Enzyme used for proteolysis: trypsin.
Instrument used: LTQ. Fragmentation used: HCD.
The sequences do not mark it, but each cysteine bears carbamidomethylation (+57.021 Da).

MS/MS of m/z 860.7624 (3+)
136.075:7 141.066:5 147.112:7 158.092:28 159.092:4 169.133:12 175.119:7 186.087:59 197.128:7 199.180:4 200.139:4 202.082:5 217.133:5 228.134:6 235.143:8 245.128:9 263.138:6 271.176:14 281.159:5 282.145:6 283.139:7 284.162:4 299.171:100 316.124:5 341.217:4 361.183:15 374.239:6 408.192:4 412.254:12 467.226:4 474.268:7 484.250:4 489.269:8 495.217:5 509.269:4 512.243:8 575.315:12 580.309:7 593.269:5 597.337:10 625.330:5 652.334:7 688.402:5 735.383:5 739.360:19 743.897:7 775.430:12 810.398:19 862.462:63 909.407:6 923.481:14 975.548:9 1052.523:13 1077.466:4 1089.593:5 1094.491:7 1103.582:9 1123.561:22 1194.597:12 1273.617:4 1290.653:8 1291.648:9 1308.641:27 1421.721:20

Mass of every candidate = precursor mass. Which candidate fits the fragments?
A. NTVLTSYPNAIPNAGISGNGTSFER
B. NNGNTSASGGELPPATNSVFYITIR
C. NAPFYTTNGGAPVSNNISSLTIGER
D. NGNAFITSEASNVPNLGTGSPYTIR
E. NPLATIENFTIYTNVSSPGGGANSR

Chosen: C (NAPFYTTNGGAPVSNNISSLTIGER). Compare the matched b and y ions: 1 for A, 1 for B, 16 for C, 1 for D and 1 for E.

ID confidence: confident
What each peak is:
175.119 y1
361.183 y3
474.268 y4
575.315 y5
688.402 y6
775.430 y7
862.462 y8
975.548 y9
1089.593 y10
1290.653 y12
743.897 y14 2+
186.087 b2
283.139 b3
593.269 b5
909.407 b8
1094.491 b11
735.383 y14-NH3 2+
1077.466 b11-NH3
158.092 a2
284.162 int(PVS)
316.124 int(SNN)
408.192 int(PFY)
512.243 int(PVSNN)
625.330 int(PVSNNI)
136.075 immonium Y
1291.648 y12 isotope